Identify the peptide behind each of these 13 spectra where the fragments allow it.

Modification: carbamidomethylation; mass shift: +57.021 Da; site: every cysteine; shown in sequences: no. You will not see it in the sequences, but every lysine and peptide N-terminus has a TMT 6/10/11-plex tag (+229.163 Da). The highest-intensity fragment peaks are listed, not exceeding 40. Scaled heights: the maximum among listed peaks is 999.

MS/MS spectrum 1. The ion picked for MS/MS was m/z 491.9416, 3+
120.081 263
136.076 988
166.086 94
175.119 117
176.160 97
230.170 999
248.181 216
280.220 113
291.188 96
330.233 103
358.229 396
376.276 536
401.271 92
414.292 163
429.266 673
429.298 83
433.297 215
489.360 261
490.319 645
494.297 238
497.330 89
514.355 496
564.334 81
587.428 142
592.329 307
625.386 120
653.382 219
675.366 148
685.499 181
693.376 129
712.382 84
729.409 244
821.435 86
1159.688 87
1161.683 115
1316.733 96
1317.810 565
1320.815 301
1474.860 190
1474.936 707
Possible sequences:
1. QAYTQYGGK	almost certain, 99%
Precursor error: +0.0 ppm; Bond coverage: 8 of 8
Assignments:
376.28,y1+
433.30,y2+
490.32,y3+
653.38,y4+
358.23,b1+
429.27,b2+
592.33,b3+
693.38,b4+
821.44,b5+
675.37,b4-H2O+
330.23,a1+
401.27,a2+
564.33,a3+
136.08,immonium Y
230.17,intact tag

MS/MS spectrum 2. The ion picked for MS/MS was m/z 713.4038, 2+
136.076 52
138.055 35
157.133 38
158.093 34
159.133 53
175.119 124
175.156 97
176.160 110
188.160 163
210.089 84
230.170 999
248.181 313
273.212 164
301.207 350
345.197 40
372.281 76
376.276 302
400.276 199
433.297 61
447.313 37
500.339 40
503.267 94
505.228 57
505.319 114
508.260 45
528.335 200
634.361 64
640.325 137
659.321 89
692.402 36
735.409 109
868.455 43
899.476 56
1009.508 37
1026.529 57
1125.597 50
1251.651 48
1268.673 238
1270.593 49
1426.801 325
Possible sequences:
1. AVQYTEEK	almost certain, 99%
Precursor error: +1.0 ppm; Bond coverage: 7 of 7
Assignments:
376.28,y1+
505.32,y2+
634.36,y3+
735.41,y4+
1026.53,y6+
1125.60,y7+
301.21,b1+
400.28,b2+
528.34,b3+
1009.51,y6-NH3+
273.21,a1+
372.28,a2+
500.34,a3+
136.08,immonium Y
230.17,intact tag

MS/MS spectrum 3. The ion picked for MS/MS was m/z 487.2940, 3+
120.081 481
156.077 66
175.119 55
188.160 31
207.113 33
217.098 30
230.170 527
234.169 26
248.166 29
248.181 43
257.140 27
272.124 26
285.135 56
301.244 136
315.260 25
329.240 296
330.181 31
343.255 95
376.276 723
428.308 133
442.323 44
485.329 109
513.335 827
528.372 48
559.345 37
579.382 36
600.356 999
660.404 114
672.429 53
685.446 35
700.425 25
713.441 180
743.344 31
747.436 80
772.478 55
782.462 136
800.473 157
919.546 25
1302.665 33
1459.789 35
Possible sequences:
1. VVGDISFHK	almost certain, 99%
Precursor error: +0.1 ppm; Bond coverage: 8 of 8
Assignments:
376.28,y1+
513.34,y2+
660.40,y3+
747.44,y4+
329.24,b1+
428.31,b2+
485.33,b3+
600.36,b4+
713.44,b5+
800.47,b6+
782.46,b6-H2O+
301.24,a1+
685.45,a5+
772.48,a6+
257.14,int(FH-CO)
272.12,int(VGD)
285.14,int(FH)
120.08,immonium F
230.17,intact tag

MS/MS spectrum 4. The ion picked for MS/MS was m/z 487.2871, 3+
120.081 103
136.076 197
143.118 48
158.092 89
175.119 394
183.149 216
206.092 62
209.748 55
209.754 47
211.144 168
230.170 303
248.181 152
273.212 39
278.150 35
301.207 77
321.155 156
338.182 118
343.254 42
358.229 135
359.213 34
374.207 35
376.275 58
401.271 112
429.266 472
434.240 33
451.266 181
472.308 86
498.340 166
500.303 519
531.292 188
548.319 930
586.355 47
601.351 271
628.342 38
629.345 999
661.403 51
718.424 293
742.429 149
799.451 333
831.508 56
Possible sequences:
1. AGAAELGLPLYR	almost certain, 99%
Precursor error: -0.2 ppm; Bond coverage: 11 of 11
Assignments:
175.12,y1+
338.18,y2+
451.27,y3+
548.32,y4+
661.40,y5+
718.42,y6+
831.51,y7+
301.21,b1+
358.23,b2+
429.27,b3+
500.30,b4+
629.35,b5+
742.43,b6+
799.45,b7+
158.09,y1-NH3+
321.16,y2-NH3+
434.24,y3-NH3+
531.29,y4-NH3+
273.21,a1+
401.27,a3+
472.31,a4+
601.35,a5+
183.15,int(LP-CO)
211.14,int(LP)
374.21,int(PLY)
136.08,immonium Y
230.17,intact tag

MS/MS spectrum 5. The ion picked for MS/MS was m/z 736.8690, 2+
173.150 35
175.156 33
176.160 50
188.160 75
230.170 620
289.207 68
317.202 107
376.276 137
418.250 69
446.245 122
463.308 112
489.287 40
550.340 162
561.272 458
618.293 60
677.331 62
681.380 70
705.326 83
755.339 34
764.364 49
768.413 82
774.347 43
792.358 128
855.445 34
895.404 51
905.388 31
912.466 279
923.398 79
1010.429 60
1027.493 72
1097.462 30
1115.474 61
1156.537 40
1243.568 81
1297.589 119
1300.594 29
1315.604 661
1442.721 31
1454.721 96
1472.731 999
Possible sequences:
1. SEDGSSMSSK	almost certain, 99%
Precursor error: +0.3 ppm; Bond coverage: 9 of 9
Assignments:
376.28,y1+
463.31,y2+
550.34,y3+
681.38,y4+
768.41,y5+
855.45,y6+
912.47,y7+
1027.49,y8+
1156.54,y9+
317.20,b1+
446.25,b2+
561.27,b3+
618.29,b4+
705.33,b5+
792.36,b6+
923.40,b7+
1010.43,b8+
1097.46,b9+
774.35,b6-H2O+
905.39,b7-H2O+
289.21,a1+
418.25,a2+
677.33,a5+
764.36,a6+
895.40,a7+
1472.73,prec+
230.17,intact tag

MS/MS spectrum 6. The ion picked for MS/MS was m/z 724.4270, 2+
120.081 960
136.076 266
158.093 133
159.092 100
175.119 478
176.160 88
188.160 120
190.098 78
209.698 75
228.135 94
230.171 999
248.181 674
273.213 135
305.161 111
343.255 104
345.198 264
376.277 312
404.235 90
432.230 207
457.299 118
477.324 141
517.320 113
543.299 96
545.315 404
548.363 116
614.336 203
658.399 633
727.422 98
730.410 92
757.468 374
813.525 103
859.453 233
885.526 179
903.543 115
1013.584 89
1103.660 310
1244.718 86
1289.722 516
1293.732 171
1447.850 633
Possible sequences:
1. DSLLVQQLFR	almost certain, 99%
Precursor error: -0.2 ppm; Bond coverage: 8 of 9
Assignments:
175.12,y1+
903.54,y7+
1103.66,y9+
345.20,b1+
432.23,b2+
545.32,b3+
658.40,b4+
757.47,b5+
885.53,b6+
1013.58,b7+
158.09,y1-NH3+
305.16,y2-NH3+
404.24,a2+
517.32,a3+
1447.85,prec+
228.14,int(VQ)
120.08,immonium F
230.17,intact tag

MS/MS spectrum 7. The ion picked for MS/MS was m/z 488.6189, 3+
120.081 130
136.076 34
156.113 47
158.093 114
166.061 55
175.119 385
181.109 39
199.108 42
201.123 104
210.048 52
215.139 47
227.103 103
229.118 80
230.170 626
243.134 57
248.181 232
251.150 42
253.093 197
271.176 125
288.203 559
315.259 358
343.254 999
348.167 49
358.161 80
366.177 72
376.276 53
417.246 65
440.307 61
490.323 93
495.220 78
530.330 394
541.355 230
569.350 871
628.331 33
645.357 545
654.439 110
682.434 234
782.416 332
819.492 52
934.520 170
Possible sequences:
1. LPEDEIIHIR	less likely, 35%
2. PVEHEILEIR	less likely, 15%
Assignments for the leading candidate:
175.12,y1+
288.20,y2+
343.25,b1+
440.31,b2+
569.35,b3+
158.09,y1-NH3+
271.18,y2-NH3+
315.26,a1+
541.36,a3+
199.11,int(PE-CO)
215.14,int(EI-CO)
227.10,int(PE)
243.13,int(EI)
251.15,int(IH)
358.16,int(DEI)
230.17,intact tag

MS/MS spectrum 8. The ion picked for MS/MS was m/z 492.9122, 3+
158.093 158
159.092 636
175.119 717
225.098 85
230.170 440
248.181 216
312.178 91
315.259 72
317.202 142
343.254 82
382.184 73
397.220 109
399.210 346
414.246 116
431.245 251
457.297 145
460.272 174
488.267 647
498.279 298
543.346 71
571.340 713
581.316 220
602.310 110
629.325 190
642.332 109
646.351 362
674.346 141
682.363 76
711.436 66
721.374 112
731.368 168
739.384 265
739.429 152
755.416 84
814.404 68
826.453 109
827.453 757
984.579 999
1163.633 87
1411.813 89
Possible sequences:
1. SNGWGTM(+15.99)VSHR	almost certain, 99%
Precursor error: +0.4 ppm; Bond coverage: 9 of 10
Assignments:
175.12,y1+
312.18,y2+
399.21,y3+
498.28,y4+
317.20,b1+
431.25,b2+
488.27,b3+
674.35,b4+
731.37,b5+
158.09,y1-NH3+
382.18,y3-NH3+
581.32,y5-CH4SO+
682.36,y6-CH4SO+
739.38,y7-CH4SO+
814.40,b6-H2O+
460.27,a3+
646.35,a4+
225.10,int(SH)
159.09,immonium W
230.17,intact tag

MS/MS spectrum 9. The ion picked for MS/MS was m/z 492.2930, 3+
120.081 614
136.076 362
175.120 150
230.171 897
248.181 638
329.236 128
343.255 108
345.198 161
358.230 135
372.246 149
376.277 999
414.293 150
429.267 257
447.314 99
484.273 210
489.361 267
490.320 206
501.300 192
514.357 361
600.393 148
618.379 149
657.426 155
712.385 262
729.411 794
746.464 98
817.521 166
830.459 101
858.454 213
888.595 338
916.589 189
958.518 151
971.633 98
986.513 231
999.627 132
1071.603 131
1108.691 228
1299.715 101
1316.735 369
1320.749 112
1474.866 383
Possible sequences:
1. DRLDEQIK	highly likely, 95%
Precursor error: +1.0 ppm; Bond coverage: 6 of 7
Assignments:
376.28,y1+
489.36,y2+
746.46,y4+
345.20,b1+
501.30,b2+
729.41,b4+
858.45,b5+
986.51,b6+
600.39,y3-NH3+
484.27,b2-NH3+
712.39,b4-NH3+
830.46,a5+
958.52,a6+
1474.87,prec+
230.17,intact tag

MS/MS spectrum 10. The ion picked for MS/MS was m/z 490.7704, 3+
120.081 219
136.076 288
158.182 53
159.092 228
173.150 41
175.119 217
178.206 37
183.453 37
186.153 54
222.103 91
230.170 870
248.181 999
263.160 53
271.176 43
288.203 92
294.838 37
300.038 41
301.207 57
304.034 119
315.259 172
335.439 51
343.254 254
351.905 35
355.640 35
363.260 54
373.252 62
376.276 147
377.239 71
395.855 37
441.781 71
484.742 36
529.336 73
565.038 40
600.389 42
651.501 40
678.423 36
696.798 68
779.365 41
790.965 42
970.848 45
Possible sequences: no confident match

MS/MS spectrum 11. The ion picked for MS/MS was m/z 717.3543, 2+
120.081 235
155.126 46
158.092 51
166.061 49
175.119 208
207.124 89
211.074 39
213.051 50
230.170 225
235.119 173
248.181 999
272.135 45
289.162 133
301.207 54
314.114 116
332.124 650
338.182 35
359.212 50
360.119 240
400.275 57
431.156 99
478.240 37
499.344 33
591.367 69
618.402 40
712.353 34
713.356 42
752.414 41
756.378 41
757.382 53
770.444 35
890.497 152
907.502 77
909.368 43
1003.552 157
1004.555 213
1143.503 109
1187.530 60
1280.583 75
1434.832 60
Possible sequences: no peptide assigned

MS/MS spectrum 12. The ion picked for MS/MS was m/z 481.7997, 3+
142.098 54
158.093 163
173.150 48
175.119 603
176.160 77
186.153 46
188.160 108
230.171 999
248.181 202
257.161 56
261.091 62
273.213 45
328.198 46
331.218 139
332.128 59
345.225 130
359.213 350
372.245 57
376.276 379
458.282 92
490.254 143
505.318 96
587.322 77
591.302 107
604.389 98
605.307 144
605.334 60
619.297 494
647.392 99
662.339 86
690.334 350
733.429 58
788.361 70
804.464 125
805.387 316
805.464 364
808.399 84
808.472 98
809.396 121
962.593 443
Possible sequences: unknown

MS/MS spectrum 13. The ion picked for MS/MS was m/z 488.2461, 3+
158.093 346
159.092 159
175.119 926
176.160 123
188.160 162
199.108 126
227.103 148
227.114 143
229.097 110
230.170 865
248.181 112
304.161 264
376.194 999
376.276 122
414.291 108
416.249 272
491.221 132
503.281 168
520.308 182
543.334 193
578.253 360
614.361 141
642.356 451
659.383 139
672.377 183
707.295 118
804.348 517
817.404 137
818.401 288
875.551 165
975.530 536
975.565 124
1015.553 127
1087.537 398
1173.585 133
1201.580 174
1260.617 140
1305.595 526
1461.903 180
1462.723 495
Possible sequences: not identified

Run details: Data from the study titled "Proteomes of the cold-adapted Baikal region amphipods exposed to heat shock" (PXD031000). The sample: organism: Eulimnogammarus verrucosus; material: whole body; mixed conditions: heat shock (24.6 °C, 24 h), control 6 °C before and after exposition, pooled reference. The peptides come from proteins digested with trypsin. Acquisition was done on Q Exactive. Processing: isotope clusters collapsed and converted to charge 1; other peaks left as measured.